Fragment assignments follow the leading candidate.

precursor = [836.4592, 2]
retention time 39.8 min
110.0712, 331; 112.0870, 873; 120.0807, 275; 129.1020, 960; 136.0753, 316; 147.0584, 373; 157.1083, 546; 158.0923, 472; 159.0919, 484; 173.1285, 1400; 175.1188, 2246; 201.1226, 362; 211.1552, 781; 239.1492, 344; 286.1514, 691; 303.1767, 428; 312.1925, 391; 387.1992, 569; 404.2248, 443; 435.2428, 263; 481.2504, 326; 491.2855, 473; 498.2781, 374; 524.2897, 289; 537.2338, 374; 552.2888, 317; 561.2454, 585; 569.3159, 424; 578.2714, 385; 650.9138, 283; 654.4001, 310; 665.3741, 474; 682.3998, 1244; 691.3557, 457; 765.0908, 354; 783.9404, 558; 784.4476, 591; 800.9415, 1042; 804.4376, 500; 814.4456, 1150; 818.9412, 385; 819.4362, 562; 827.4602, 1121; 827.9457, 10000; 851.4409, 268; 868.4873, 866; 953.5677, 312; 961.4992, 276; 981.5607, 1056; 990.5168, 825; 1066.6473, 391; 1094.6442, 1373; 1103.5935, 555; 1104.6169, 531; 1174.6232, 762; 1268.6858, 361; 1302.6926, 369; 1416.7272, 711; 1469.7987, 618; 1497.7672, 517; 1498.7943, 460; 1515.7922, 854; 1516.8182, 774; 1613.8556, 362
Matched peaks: 175.1188 is y1, 303.1767 is y3, 404.2248 is y4, 578.2714 is y5, 691.3557 is y6, 804.4376 is y7, 990.5168 is y8, 1103.5935 is y9, 1174.6232 is y10, 1302.6926 is y11, 1416.7272 is y12, 1515.7922 is y13, 498.2781 is b4, 569.3159 is b5, 682.3998 is b6, 868.4873 is b7, 981.5607 is b8, 491.2855 is b8^2, 1094.6442 is b9, 1268.6858 is b10, 157.1083 is y1-18, 158.0923 is y1-17, 286.1514 is y3-17, 387.1992 is y4-17, 561.2454 is y5-17, 1498.7943 is y13-17, 239.1492 is b2-17, 481.2504 is b4-17, 552.2888 is b5-17, 665.3741 is b6-17, 851.4409 is b7-17, 654.4001 is a6, 953.5677 is a8, 1066.6473 is a9, 827.4602 is p-18^2, 827.9457 is p-17^2, 112.0870 is imm R-17, 159.0919 is imm W
Best hit: RVNQAIWLLC(+71.04)TGAR
ID confidence: 90%
Other candidates: none
Mods: propionamide on C10; Molecular formula: C73H122N24O19S; Calculated mass: 1670.9039 Da; Mass error: -0.0 ppm; Explained intensity: 70%; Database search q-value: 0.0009; Neutral mass: 1670.904 Da

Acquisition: Sample species: Homo sapiens. The study examines PRMT5, a symmetric arginine dimethyltransferase, and its interacting nuclear and mitochondrial proteins in human cells, and evaluates arginine methylation of these partners. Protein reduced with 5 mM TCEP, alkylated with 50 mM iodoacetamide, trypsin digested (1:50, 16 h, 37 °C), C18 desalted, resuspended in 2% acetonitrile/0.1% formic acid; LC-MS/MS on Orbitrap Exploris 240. Conditions of this sample: treatment: untreated. Enzymatic digestion was performed using trypsin. Fragmentation: HCD; instrument: Orbitrap Exploris 240.